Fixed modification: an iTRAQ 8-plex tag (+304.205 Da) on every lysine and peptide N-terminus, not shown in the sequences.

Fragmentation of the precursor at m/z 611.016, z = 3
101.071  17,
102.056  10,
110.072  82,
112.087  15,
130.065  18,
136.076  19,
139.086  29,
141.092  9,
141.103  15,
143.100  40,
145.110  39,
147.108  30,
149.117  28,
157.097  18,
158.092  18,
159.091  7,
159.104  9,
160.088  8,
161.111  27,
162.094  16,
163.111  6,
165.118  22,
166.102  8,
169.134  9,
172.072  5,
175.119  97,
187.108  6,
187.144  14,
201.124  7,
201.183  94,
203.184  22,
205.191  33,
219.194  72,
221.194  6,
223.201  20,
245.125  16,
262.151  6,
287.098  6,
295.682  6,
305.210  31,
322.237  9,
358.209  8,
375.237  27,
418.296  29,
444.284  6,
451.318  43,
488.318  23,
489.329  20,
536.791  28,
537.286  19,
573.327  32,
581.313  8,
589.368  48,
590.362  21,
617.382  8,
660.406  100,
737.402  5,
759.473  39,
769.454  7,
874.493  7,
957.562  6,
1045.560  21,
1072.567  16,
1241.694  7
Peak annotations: y1 +R 175.119; y2 +S 262.151; y3 +L 375.237; y4 +I 488.318; y5 +T 589.368; y6 +A 660.406; y7 +V 759.473; y8 +D 874.493; y10 +GN 1045.560; y12 +PV 1241.694; b2 +RE 590.362; b2(2+) 295.682; b7 1072.567; b7(2+) 536.791; y1-NH3 158.092; y2-NH3 245.125; y3-NH3 358.209; b2-NH3 573.327; b4-NH3 769.454; int GND 287.098; Imm-E 102.056; Imm-R-NH3 112.087
Possible identities:
* REPVGNDVATILSR: 99%
Mods: only the fixed ones
Elemental formula: C71[13C]7H135N24[15N]O25
Calculated mass: 1830.0266 Da
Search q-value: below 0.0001
Measured neutral mass: 1830.026 Da
Order not fixed by the main ion series: R1-E2, P3-V4, G5-N6

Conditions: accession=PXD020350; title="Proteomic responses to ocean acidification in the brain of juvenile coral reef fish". Sample species: Acanthochromis polyacanthus. Enzyme: trypsin. Source instrument: Q Exactive HF.